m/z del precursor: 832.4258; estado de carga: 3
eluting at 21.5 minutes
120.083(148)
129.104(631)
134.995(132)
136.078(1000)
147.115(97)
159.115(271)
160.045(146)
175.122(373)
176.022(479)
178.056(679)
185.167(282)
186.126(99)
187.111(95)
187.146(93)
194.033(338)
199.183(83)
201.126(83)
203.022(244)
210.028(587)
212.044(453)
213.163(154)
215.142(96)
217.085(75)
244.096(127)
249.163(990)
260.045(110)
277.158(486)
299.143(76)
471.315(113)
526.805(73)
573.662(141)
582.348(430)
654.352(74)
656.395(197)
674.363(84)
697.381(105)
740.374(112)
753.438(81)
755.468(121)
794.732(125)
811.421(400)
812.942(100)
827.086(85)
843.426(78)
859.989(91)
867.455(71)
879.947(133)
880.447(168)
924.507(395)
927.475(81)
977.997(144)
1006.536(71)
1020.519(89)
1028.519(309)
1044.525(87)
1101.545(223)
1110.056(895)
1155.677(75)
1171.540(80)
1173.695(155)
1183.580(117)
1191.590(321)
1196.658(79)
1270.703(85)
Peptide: IYYTTERDEQGSKINDFFLR, highly likely, 90%
Mods: none
Formula: C112H167N29O36
Mass error: +17.1 ppm
Backbone bonds with an ion: 13 of 19
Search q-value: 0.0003
Protein: Inositol 1,4,5-trisphosphate-gated calcium channel ITPR1 (Itpr1, P11881)
Protein positions: 2226-2245
Observed mass: 2494.256 Da
Order not shown by the fragments: T5-R7, D8-E9, G11-S12, F17-L19
Ions assigned: 120.083 imm(F), 136.078 imm(Y), 175.122 y1, 249.163 a2, 277.158 b2, 526.805 y8 2+, 582.348 y4, 654.352 y11-NH3 2+, 697.381 y5, 740.374 y18 3+, 794.732 y19 3+, 811.421 y6, 924.507 y7, 927.475 b7, 977.997 y16 2+, 1028.519 y17 2+, 1101.545 y18-NH3 2+, 1110.056 y18 2+, 1171.540 b9, 1191.590 y19 2+, 1196.658 y10

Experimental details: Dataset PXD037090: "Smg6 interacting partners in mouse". Source organism: Mus musculus. Digestion enzyme: trypsin. Instrument = LTQ Orbitrap Elite; fragmentation = HCD.